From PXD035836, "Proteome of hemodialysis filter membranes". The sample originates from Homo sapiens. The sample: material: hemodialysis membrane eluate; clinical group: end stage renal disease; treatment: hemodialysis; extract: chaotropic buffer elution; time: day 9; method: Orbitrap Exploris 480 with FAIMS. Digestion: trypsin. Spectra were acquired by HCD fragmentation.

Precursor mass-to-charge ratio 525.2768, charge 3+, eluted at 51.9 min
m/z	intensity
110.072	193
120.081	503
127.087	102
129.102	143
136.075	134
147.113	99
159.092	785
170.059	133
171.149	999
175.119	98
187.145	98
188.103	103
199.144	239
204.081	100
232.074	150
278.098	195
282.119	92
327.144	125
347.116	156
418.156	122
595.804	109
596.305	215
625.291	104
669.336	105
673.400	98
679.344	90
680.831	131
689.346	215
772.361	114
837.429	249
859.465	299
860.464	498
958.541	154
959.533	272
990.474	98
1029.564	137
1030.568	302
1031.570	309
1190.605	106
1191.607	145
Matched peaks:
129.102: y1-H2O
147.113: y1
159.092: immonium W
171.149: a2
199.144: b2
418.156: int WC[Carbamidomethyl]A
673.400: y5
679.344: y11-H2O 2+
859.465: y7
958.541: y8
1029.564: y9
What it could be:
1. VVWC[Carbamidomethyl]AVGEQELRK, probability 99%
Chemical formula: C69H112N20O20S | Calculated monoisotopic mass: 1572.8082 Da | Share of listed intensity explained: 38% | Bonds covered: 6 of 12 | Organism: Homo sapiens